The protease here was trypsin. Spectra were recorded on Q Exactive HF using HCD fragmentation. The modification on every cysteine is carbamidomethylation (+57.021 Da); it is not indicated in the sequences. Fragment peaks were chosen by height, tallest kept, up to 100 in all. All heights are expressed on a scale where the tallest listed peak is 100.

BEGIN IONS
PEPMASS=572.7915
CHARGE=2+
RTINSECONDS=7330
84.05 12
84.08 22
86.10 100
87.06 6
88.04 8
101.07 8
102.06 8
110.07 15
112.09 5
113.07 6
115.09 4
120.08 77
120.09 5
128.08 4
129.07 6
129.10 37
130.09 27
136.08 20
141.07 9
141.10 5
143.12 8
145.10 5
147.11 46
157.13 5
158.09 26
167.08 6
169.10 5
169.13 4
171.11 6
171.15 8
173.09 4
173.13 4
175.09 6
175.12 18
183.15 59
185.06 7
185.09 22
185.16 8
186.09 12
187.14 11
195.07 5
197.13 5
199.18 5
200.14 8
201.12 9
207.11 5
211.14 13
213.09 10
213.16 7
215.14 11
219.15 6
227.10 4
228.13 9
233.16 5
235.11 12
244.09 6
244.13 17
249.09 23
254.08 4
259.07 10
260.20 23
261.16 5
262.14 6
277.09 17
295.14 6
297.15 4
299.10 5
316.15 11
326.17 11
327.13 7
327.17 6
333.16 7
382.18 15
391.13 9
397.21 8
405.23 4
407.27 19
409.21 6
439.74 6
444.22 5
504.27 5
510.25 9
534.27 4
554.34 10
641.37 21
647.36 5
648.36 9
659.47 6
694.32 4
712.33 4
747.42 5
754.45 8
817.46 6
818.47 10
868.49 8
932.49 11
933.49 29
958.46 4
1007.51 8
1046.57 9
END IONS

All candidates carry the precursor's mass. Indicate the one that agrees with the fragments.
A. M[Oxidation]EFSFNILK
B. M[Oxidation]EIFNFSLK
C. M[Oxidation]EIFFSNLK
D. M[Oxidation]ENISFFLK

The peptide is M[Oxidation]ENISFFLK (D). Matched fragment ions of the b and y series: 4 for A, 4 for B, 4 for C and 9 for D.

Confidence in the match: 0.99
Peak annotations: 84.05: immonium E-H2O, 84.08: immonium K-NH3, 86.10: immonium L/I, 87.06: immonium N, 102.06: immonium E, 120.08: immonium F, 129.10: y1-H2O+, 130.09: y1-NH3+, 147.11: y1+, 213.09: b2-CH4SO+, 249.09: a2+, 259.07: b2-H2O+, 260.20: y2+, 277.09: b2+, 327.13: b3-CH4SO+, 382.18: internal SFF, 391.13: b3+, 407.27: y3+, 554.34: y4+, 641.37: y5+, 754.45: y6+, 868.49: y7+